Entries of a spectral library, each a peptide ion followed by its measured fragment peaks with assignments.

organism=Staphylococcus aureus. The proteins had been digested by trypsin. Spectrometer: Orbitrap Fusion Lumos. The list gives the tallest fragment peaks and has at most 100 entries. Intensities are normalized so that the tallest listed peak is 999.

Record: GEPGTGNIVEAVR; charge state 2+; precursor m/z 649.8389
141.065  14
155.081  37 PG internal
159.076  29 a2+
171.112  13 AV internal
175.118  26 y1+
187.070  17 b2+
256.128  36 a3+
313.150  14 PGTG internal
345.224  37 y3+
382.171  18
410.167  38
427.192  19 PGTGN internal
474.266  64 y4+
499.275  12 y10-H2O++
512.281  19
523.250  15
540.277  30 PGTGNI internal
573.335  188 y5+
686.419  82 y6+
768.365  12
800.462  72 y7+
857.483  205 y8+
915.374  10
940.519  26 y9-H2O+
958.531  161 y9+
997.541  27 y10-H2O+
1015.553  297 y10+
1050.567  35
1076.570  15
1094.592  319 y11-H2O+
1112.604  999 y11+
1297.641  24
Reliability: 99%

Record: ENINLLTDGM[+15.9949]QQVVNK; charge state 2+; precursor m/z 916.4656
129.102  200 y1-H2O+
147.113  132 y1+
172.071  198
208.649  104
226.082  233 b2-H2O+
228.133  464 NI internal
244.092  634 b2+
261.155  457 y2+
301.114  428
311.172  288
339.166  276 b3-H2O+
341.217  264 INL internal
357.178  176 b3+
360.224  271 y3+
368.960  154
373.209  197
400.184  178
453.209  251 b4-H2O+
539.284  161
566.296  278 b5-H2O+
567.283  226 b5-NH3+
584.299  249 b5+
652.217  183
767.936  184
919.462  299 y8+
970.481  224 b9+
1001.454  235
1034.500  347 y9+
1071.544  967 y10-CH4SO+
1135.544  893 y10+
1184.615  491
1220.550  379
1248.629  999 y11+
1319.621  420
1432.701  270
Reliability: 99%

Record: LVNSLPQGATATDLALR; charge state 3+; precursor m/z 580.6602
115.085  18
117.032  10
120.080  21
124.341  10
126.606  12
128.847  12
129.102  19
130.085  18
136.075  116
143.117  626
145.097  26
147.112  63
171.112  311
173.092  19
175.118  38 y1+
185.164  143 a2+
197.129  27
201.123  36
213.159  65 b2+
214.119  18
215.139  43
226.118  70
229.118  44
243.133  34
249.159  25
260.196  101
277.154  45
283.140  36 PQG internal
299.138  33
300.155  138
315.164  28 NSL internal
327.134  136
327.201  32 b3+
354.179  25 PQGA internal
359.241  40 y3+
388.186  59
396.225  56 b4-H2O+
406.197  103
414.234  25 b4+
423.261  204
437.211  41
440.218  88
472.325  110 y4+
474.187  26
490.200  81
499.324  41 a5+
527.313  39 b5+
541.272  36
551.251  69
569.265  97
575.288  43
586.325  261
587.352  106 y5+
589.815  40
603.275  34
671.352  26
688.398  278 y6+
704.332  56
732.329  80
749.388  366
759.437  224 y7+
807.559  25
809.463  25 b8+
860.484  232 y8+
862.473  424 b9-H2O+
931.513  35 y9+
970.529  89 y10-H2O+
971.562  25
973.507  116
988.547  143 y10+
989.538  78
991.515  999
1090.585  33
1099.571  38 y11-NH3+
1191.105  33
1195.653  281 y12-H2O+
1213.659  218 y12+
1214.639  32
1357.744  36
Reliability: 99%